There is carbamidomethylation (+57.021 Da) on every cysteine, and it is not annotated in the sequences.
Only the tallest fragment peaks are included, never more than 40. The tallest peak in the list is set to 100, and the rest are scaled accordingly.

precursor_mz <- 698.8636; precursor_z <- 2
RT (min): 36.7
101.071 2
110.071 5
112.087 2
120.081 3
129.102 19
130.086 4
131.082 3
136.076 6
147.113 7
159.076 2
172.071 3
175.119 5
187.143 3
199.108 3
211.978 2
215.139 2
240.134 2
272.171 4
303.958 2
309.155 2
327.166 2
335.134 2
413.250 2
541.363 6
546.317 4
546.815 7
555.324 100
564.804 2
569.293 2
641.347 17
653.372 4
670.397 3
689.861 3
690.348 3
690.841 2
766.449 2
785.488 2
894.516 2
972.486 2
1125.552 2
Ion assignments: {"101.071": "imm. Q", "112.087": "imm. R-NH3", "175.119": "y1", "199.108": "int(PT)", "272.171": "y2", "309.155": "int(PTQ-H2O)", "327.166": "int(PTQ)", "546.317": "y9-H2O²⁺", "546.815": "y9-NH3²⁺", "555.324": "y9²⁺", "569.293": "int(PTQIE)", "641.347": "y11²⁺", "653.372": "y5-NH3", "670.397": "y5", "689.861": "precursor-H2O²⁺", "690.348": "precursor-NH3²⁺", "766.449": "y6-NH3", "894.516": "y7-NH3", "1125.552": "b10"}
Candidate peptides:
- DGDPTQIELRPR - confident, 99%
Monoisotopic mass: 1395.7106 Da
Precursor error: +1.4 ppm
Bond coverage: 5 of 11
Taxon: Mus musculus
Precursor neutral mass: 1395.713 Da

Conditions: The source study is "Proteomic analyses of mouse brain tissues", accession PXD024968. The sample was obtained from Mus musculus. Tissue proteins run briefly into an SDS-PAGE gel, single band excised, trypsin digested; label-free shotgun LC-MS/MS on a Q Exactive HF; Mascot search against mouse SwissProt. Proteins were cut into peptides with trypsin. Data were collected with HCD fragmentation on Q Exactive HF.